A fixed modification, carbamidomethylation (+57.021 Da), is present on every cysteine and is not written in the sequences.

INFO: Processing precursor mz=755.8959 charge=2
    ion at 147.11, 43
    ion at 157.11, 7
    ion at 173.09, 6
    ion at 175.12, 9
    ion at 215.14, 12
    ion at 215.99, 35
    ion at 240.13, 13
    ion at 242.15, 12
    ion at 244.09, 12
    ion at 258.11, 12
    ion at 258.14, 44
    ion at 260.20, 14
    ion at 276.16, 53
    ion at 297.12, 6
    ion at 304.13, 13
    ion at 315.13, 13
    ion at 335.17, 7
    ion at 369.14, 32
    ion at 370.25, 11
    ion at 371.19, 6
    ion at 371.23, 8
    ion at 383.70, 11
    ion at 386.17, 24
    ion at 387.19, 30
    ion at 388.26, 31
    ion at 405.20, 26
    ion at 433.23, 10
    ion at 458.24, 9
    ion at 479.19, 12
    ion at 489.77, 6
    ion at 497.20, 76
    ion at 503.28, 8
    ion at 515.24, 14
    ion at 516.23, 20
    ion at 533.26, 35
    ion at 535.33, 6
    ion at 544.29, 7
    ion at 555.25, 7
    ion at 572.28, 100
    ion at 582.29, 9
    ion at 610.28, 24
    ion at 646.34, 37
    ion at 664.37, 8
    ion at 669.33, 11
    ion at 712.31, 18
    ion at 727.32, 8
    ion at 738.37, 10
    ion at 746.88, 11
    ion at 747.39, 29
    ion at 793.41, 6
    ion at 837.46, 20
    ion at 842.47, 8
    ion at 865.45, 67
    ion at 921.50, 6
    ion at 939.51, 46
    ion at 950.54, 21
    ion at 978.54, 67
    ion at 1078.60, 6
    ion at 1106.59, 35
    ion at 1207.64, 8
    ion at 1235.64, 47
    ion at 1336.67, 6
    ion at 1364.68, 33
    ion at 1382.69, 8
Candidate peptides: {"REATNPPVIQEEK": "99%"}
Formula: C64H107N19O23
Monoisotopic mass: 1509.7787 Da
Error: -1.0 ppm
Matched intensity: 68%
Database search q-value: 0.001
Protein: Protein disulfide-isomerase A3 (PDIA3, P38657)
Taxon: Bos taurus
Observed mass: 1509.777 Da
Residues whose order the peaks leave open: R1-T4
Fragment annotation:
mz,ion
147.11,y1+ +K
276.16,y2+ +E
405.20,y3+ +E
533.26,y4+ +Q
646.34,y5+ +I
842.47,y7+ +PV
939.51,y8+ +P
458.24,b4+
572.28,b5+ +N
669.33,b6+ +P
335.17,b6++
383.70,b7++ +P
865.45,b8+ +V
433.23,b8++
978.54,b9+ +I
489.77,b9++
1106.59,b10+ +Q
1235.64,b11+ +E
1364.68,b12+ +E
258.14,y2-H2O+
387.19,y3-H2O+
515.24,y4-H2O+
516.23,y4-NH3+
921.50,y8-H2O+
1207.64,y11-H2O+
1336.67,y12-H2O+
555.25,b5-NH3+
544.29,a5+
837.46,a8+
950.54,a9+
1078.60,a10+
747.39,precursor-NH3++
173.09,int(AT)
242.15,int(IQ)
258.11,int(QE)
535.33,int(PPVIQ)
664.37,int(PPVIQE)

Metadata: The specimen is from Bos taurus. Frozen pituitary tissue was bead-homogenised and the protein extracted, then digested with the PreOmics iST kit. Label-free LC-MS/MS used an M-Class UPLC coupled to a Q Exactive HF-X in random order. Proteins were quantified with MaxQuant. Sample conditions: material: anterior pituitary; time: 21 weeks of age. The peptides come from proteins digested with trypsin. Frag. method: HCD.